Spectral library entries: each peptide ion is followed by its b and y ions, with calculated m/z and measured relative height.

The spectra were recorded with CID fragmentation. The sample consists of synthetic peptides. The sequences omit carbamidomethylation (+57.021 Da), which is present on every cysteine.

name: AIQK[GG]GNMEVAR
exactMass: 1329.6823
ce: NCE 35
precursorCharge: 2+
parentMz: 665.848
mz_array: [246.156, 313.187, 345.224, 388.690, 474.267, 493.740, 509.759, 555.325, 573.788, 578.793, 605.308, 612.346, 630.330, 719.350, 726.389, 776.372, 857.430, 986.472, 1018.510, 1085.541, 1146.568, 1156.578]
intensity_array: [140, 100, 140, 20, 210, 40, 110, 300, 650, 20, 140, 70, 80, 130, 40, 1000, 100, 100, 440, 130, 100, 100]
ann: ["y2", "b3", "y3", "y7^2", "y4", "b8^2", "y8^2", "b4", "y9^2", "b10^2", "y5", "b5", "y10^2", "y6", "b6", "y7", "b7", "b8", "y8", "b9", "y9", "b10"]

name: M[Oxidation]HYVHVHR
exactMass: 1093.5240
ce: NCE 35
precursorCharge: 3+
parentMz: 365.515
mz_array: [143.054, 156.593, 175.119, 206.127, 274.120, 274.656, 285.102, 312.178, 324.190, 342.650, 392.184, 405.722, 411.246, 448.165, 460.713, 474.252, 547.233, 548.305, 647.374, 684.292, 783.361]
intensity_array: [10, 30, 440, 230, 30, 330, 250, 530, 210, 700, 140, 1000, 710, 230, 640, 620, 120, 110, 30, 80, 50]
ann: ["b2^2", "y2^2", "y1", "y3^2", "b4^2", "y4^2", "b2", "y2", "y5^2", "b5^2", "b6^2", "y6^2", "y3", "b3", "b7^2", "y7^2", "b4", "y4", "y5", "b5", "b6"]

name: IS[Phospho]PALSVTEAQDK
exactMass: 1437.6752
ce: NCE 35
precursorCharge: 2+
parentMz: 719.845
mz_array: [262.140, 281.090, 390.198, 439.217, 449.180, 461.235, 495.759, 531.277, 562.264, 579.804, 590.278, 649.296, 663.303, 691.326, 790.394, 849.412, 877.426, 978.454, 990.510, 1049.491, 1061.547, 1158.600, 1177.550, 1292.577]
intensity_array: [30, 120, 30, 20, 130, 150, 90, 50, 130, 510, 90, 30, 80, 460, 170, 20, 1000, 20, 150, 20, 40, 320, 10, 30]
ann: ["y2", "b2", "y3", "y8^2", "b4", "y4", "y9^2", "y10^2", "b5", "y11^2", "y5", "b6", "y12^2", "y6", "y7", "b8", "y8", "b9", "y9", "b10", "y10", "y11", "b11", "b12"]

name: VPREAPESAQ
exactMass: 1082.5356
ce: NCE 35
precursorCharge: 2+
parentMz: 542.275
mz_array: [218.114, 305.146, 353.230, 433.722, 434.188, 469.241, 482.272, 492.741, 531.241, 553.309, 602.278, 650.362, 731.321, 779.405, 866.437, 887.422, 937.474, 984.474]
intensity_array: [100, 80, 50, 40, 30, 320, 60, 190, 420, 480, 40, 40, 20, 320, 240, 20, 1000, 10]
ann: ["y2", "y3", "b3", "b8^2", "y4", "b9^2", "b4", "y9^2", "y5", "b5", "y6", "b6", "y7", "b7", "b8", "y8", "b9", "y9"]

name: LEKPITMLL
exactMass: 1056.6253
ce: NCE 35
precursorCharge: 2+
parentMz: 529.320
mz_array: [243.134, 245.186, 371.229, 376.226, 407.231, 408.257, 463.773, 468.282, 472.778, 477.274, 581.366, 682.413, 687.411, 813.454, 815.506, 926.538, 944.549]
intensity_array: [110, 150, 70, 80, 120, 10, 1000, 80, 120, 360, 40, 100, 200, 410, 320, 190, 20]
ann: ["b2", "y2", "b3", "y3", "b7^2", "y7^2", "b8^2", "b4", "y8^2", "y4", "b5", "b6", "y6", "b7", "y7", "b8", "y8"]

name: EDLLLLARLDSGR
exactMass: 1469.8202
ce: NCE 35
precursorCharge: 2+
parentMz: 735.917
mz_array: [245.077, 319.172, 358.161, 434.199, 444.257, 471.245, 500.799, 547.283, 557.341, 584.329, 613.883, 620.351, 648.862, 671.396, 697.413, 703.385, 774.422, 887.506, 924.551, 1037.635, 1152.662, 1296.716]
intensity_array: [10, 330, 30, 20, 20, 20, 20, 40, 30, 20, 1000, 20, 10, 140, 20, 40, 20, 20, 30, 20, 500, 20]
ann: ["b2", "y3", "b3", "y4", "y8^2", "b4", "y9^2", "y5", "y10^2", "b5", "y11^2", "b11^2", "b12^2", "y12^2", "b6", "y6", "y7", "y8", "b8", "b9", "b10", "b12"]

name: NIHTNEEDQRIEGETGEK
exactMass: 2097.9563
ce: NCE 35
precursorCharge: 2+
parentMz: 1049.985
mz_array: [333.177, 365.193, 434.225, 466.241, 509.762, 563.267, 580.284, 619.281, 620.289, 675.823, 695.826, 709.326, 749.331, 760.347, 817.369, 833.377, 838.369, 862.415, 867.892, 883.901, 912.411, 936.422, 953.396, 976.933, 992.964, 1018.516, 1081.454, 1146.575, 1237.556, 1261.602, 1350.640, 1390.645, 1479.682, 1519.687, 1536.704, 1633.730, 1665.746, 1734.778, 1766.794, 1823.815, 1871.837]
intensity_array: [20, 50, 200, 80, 20, 50, 10, 10, 310, 10, 10, 150, 110, 20, 20, 30, 90, 60, 110, 30, 20, 900, 890, 470, 80, 210, 30, 1000, 90, 100, 110, 140, 340, 90, 40, 60, 180, 140, 50, 20, 30]
ann: ["y3", "b3", "y4", "b4", "y9^2", "y5", "b5", "b10^2", "y6", "b11^2", "y12^2", "b6", "y7", "y13^2", "y14^2", "b14^2", "b7", "y8", "y15^2", "b15^2", "b16^2", "y16^2", "b8", "b17^2", "y17^2", "y9", "b9", "y10", "b10", "y11", "b11", "y12", "b12", "y13", "b13", "y14", "b14", "y15", "b15", "b16", "y16"]

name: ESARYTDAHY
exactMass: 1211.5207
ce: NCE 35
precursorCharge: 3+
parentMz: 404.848
mz_array: [182.081, 217.082, 253.106, 288.119, 303.630, 304.145, 319.140, 354.669, 385.161, 390.177, 463.212, 498.730, 505.204, 516.231, 606.252, 607.283, 769.315]
intensity_array: [30, 20, 50, 260, 70, 30, 10, 10, 50, 130, 1000, 20, 730, 20, 70, 30, 30]
ann: ["y1", "b2", "y4^2", "b3", "y5^2", "b5^2", "y2", "b6^2", "y6^2", "y3", "y7^2", "y8^2", "y4", "b9^2", "y5", "b5", "y6"]